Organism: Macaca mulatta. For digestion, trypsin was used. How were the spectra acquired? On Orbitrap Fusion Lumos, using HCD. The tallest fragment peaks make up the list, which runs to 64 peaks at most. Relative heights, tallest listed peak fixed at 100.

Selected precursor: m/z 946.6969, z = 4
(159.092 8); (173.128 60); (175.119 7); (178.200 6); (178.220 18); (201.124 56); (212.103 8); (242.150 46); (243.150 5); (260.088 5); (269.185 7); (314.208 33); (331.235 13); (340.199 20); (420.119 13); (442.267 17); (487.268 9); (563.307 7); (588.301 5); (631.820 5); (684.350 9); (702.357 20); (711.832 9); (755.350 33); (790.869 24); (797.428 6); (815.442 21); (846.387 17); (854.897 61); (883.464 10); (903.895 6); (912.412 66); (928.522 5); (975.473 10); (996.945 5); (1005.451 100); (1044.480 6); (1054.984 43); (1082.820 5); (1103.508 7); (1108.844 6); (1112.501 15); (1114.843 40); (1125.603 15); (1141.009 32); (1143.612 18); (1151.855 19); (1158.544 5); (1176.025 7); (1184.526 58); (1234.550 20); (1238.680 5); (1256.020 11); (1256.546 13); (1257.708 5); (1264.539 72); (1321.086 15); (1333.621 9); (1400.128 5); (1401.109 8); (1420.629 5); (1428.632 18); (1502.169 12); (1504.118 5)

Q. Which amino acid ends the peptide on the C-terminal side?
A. R = arginine.

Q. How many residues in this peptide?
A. Peptide length = 34 residues.

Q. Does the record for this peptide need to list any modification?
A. Yes, specifically carbamidomethylation on C13, carbamidomethylation on C23 and carbamidomethylation on C29.

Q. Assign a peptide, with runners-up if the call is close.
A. SLLQPNKFGGTIC(cam)SGDVWDQASC(cam)SSSTPC(cam)IRQAR (0.99)

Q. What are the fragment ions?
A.
- 1005.451: y17++
- 1264.539: y22++
- 912.412: y16++
- 854.897: y15++
- 173.128: a2
- 1184.526: y21++
- 201.124: b2
- 242.150: LQ internal
- 1054.984: y18++
- 1114.843: y30+++
- 755.350: y13++
- 314.208: b3
- 1141.009: y20++
- 790.869: y14++
- 340.199: PNK internal
- 1428.632: y26++
- 1143.612: b11
- 846.387: y15-NH3++
- 442.267: b4
- 1112.501: y19++
- 1321.086: y23++
- 1125.603: b11-H2O
- 420.119: C(cam)SGD internal
- 1502.169: y27++
- 1256.020: y22-NH3++
- 883.464: y7-NH3
- 711.832: y12++
- 487.268: PNKF internal
- 159.092: immonium W
- 212.103: PN internal
- 175.119: y1
- 1176.025: y21-NH3++
- 563.307: b11-H2O++
- 903.895: y16-NH3++
- 1044.480: y28+++
- 631.820: y11++
- 928.522: b8
- 996.945: y17-NH3++
- 1238.680: b12-H2O
- 1400.128: y25++
- 588.301: y10++
- 260.088: SGD internal

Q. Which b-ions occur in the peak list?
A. b2, b3, b4, b8 and b11.

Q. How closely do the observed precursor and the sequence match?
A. Using the theoretical m/z of 946.6964, one obtains an error of +0.6 ppm.

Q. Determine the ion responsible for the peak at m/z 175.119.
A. m/z 175.119: y1, the last residue (R), charge 1+.